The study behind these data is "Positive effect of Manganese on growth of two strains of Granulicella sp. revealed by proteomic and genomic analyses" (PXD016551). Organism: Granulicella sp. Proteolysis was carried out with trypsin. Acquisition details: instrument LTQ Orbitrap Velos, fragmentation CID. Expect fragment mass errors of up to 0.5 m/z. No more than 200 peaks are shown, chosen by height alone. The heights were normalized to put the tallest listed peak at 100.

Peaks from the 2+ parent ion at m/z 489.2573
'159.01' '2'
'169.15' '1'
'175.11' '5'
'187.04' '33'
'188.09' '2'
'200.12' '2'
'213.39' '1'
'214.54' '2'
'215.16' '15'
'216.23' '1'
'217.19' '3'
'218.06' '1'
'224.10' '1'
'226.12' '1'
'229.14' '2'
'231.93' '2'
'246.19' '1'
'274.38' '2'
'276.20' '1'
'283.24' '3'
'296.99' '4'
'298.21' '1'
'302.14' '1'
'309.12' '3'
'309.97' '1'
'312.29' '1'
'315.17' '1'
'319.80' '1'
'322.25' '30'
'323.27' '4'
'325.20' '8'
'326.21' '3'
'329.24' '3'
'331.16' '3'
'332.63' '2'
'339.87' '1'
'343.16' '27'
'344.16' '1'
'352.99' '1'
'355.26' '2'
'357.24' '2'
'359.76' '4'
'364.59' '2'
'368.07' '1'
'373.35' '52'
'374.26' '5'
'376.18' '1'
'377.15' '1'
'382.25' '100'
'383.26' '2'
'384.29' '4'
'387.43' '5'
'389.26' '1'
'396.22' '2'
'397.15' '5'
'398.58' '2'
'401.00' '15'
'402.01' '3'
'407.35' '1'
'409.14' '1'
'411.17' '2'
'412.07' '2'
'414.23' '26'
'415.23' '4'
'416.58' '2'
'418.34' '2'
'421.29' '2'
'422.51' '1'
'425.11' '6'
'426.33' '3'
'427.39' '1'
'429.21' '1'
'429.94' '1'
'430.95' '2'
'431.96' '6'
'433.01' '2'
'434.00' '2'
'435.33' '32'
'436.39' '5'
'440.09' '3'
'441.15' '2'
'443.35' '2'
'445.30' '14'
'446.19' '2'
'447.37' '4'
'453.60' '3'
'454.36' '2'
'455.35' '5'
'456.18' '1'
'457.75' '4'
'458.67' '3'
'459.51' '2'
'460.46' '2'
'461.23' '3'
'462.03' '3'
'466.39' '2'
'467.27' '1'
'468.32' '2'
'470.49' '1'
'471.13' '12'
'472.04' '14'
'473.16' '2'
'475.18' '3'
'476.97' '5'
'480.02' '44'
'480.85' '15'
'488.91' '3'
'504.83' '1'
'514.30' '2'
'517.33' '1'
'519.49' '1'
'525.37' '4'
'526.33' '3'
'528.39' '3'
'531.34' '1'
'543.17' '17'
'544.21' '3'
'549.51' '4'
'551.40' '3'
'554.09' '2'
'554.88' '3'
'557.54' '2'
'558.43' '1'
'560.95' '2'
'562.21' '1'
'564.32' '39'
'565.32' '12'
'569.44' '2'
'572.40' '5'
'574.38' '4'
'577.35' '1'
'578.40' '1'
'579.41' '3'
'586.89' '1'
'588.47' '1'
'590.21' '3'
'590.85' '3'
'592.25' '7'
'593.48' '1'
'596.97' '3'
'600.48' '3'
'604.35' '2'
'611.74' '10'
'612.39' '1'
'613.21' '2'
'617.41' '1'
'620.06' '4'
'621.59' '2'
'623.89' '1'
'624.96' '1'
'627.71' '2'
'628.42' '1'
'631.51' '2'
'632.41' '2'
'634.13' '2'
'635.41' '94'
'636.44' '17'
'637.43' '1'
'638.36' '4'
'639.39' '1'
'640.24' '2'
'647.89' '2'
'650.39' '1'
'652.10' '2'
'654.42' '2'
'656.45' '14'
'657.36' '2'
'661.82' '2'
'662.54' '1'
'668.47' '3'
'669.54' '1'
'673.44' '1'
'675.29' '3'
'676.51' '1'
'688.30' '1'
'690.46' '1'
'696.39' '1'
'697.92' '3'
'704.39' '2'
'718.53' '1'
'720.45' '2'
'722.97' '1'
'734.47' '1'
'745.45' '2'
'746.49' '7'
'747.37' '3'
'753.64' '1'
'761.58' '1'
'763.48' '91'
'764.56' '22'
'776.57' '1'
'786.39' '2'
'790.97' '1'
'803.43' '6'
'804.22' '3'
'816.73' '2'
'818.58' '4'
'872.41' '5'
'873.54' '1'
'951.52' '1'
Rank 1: DVQAEIFR
Certainty: almost certain, 99%
Modifications: none | Formula: C43H68N12O14 | Theoretical neutral mass: 976.4978 Da | Precursor mass error: +2.3 ppm | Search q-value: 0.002 | Neutral mass: 976.500 Da | Residues whose order the peaks leave open: D1-V2
Annotated peaks:
175.11: y1+
187.04: a2+
215.16: b2+
322.25: y2+
325.20: b3-H2O+
343.16: b3+
373.35: y6-H2O++
382.25: y6++
396.22: b4-H2O+
414.23: b4+
415.23: b4+ M+1
418.34: y3-NH3+
435.33: y3+
436.39: y3+ M+1
480.02: precursor-H2O++
525.37: b5-H2O+
543.17: b5+
544.21: b5+ M+1
564.32: y4+
565.32: y4+ M+1
635.41: y5+
636.44: y5+ M+1
638.36: b6-H2O+
656.45: b6+
657.36: b6+ M+1
745.45: y6-H2O+
763.48: y6+
764.56: y6+ M+1
786.39: b7-NH3+
803.43: b7+